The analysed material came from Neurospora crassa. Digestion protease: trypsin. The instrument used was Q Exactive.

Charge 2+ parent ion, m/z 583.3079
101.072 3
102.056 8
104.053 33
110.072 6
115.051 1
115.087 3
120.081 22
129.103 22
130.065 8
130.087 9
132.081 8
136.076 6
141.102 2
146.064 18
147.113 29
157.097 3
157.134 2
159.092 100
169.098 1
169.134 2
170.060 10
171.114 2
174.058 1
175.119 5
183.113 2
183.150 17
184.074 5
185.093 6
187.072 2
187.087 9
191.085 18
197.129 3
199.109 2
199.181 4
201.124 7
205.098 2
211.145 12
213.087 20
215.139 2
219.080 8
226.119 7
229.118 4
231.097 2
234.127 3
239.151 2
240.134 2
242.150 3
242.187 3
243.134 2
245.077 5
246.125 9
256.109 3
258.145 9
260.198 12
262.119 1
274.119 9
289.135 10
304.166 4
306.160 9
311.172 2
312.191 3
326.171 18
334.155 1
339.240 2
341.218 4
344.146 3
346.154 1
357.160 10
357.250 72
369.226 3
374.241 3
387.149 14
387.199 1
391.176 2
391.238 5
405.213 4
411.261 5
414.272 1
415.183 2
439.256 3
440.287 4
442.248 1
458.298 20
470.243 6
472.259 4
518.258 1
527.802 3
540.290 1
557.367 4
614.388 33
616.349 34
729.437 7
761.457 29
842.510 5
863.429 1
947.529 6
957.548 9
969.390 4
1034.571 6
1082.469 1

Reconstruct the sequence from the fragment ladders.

Charge 2+ and m/z 583.3079 put the neutral mass of the precursor at 1164.601 Da.

Start at 19.018 (water plus a proton) and follow the y series from the C-terminus:
y1 147.113: +128.095 = K
y2 260.198: +113.085 = L/I
y3 357.250: +97.052 = P
y4 458.298: +101.048 = T
y5 557.367: +99.069 = V
y6 614.388: +57.021 = G
y7 761.457: +147.069 = F
y8 947.529: +186.072 = W
y9 1034.571: +87.042 = S
Between the last y ion and the whole peptide (MH+): 131.04 = M

matched_peptide = MSWFGVTPLK; calculated_mass = 1164.600 Da. Caveat: nothing in these steps tells L from I.

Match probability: 99%
Matched peaks: 159.092 = Imm-W | 357.250 = y3 | 104.053 = Imm-M | 614.388 = y6 | 761.457 = y7 | 147.113 = y1 | 129.103 = y1-18 | 120.081 = Imm-F | 458.298 = y4 | 191.085 = a2 | 183.150 = int PL-28 | 387.149 = b3-18 | 211.145 = int PL | 260.198 = y2 | 258.145 = int GVT | 306.160 = int WF-28 | 246.125 = int SW-28 | 274.119 = int SW | 130.087 = y1-17 | 219.080 = b2 | 201.124 = int VT | 947.529 = y8 | 1034.571 = y9 | 411.261 = int VTPL | 440.287 = y4-18 | 304.166 = int FGV | 405.213 = int FGVT | 557.367 = y5 | 312.191 = int TPL | 242.187 = y2-18 | 256.109 = int SW-18 | 157.097 = int GV | 171.114 = int TP-28 | 205.098 = int FG | 240.134 = int GVT-18 | 339.240 = y3-18 | 391.176 = int WFG | 183.113 = int VT-18 | 199.109 = int TP | 334.155 = int WF